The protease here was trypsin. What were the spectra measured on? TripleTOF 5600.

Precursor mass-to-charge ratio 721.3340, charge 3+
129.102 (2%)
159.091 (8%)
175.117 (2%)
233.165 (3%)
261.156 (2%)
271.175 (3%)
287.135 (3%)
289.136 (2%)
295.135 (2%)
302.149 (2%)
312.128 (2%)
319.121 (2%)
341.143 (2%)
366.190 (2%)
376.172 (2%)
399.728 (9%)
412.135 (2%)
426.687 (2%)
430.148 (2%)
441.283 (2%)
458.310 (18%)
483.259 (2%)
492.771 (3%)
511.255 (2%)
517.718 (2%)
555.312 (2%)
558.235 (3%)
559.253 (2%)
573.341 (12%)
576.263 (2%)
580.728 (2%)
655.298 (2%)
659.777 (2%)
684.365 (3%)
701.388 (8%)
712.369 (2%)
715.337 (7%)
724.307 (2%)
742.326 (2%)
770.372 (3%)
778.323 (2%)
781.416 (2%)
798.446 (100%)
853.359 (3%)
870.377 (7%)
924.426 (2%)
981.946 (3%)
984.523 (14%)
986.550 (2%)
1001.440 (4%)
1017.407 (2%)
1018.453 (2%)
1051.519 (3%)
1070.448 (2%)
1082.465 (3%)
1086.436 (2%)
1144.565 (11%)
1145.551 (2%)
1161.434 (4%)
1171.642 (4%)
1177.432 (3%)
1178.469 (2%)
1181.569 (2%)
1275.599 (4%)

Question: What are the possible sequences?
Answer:
- QASC[Carbamidomethyl]KPSQMC[Carbamidomethyl]WPQDGLIR (99%)

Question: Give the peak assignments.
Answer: {"y(1)+": 175.117, "y(4)+": 458.310, "y(5)+": 573.341, "y(6)+": 701.388, "y(7)+": 798.446, "y(7)++": 399.728, "y(8)+": 984.523, "y(8)++": 492.771, "y(9)+": 1144.565, "y(10)+": 1275.599, "y(16)++": 981.946, "b(3)+": 287.135, "b(9)+": 1018.453, "b(10)+": 1178.469, "y(2)-NH3+": 271.175, "y(4)-NH3+": 441.283, "y(6)-NH3+": 684.365, "y(7)-NH3+": 781.416, "b(5)-NH3+": 558.235, "b(6)-NH3+": 655.298, "b(7)-NH3+": 742.326, "b(8)-NH3+": 870.377, "b(10)-NH3+": 1161.434, "b(10)-H2O++": 580.728, "precursor-H2O+++": 715.337, "internal C[Carbamidomethyl]K": 289.136, "internal PQD": 341.143, "internal PQDGL": 511.255, "Imm-W": 159.091}

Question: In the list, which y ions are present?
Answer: y1, y4, y5, y6, y7, y8, y9, y10 and y16.

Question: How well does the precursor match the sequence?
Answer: Calculated m/z 721.3362 implies an error of -3.0 ppm.

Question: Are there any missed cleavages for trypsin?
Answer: No missed cleavages.

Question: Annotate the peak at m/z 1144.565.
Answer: Identity of m/z 1144.565: y(9)+ - the last 9 residues (CWPQDGLIR), charge 1+.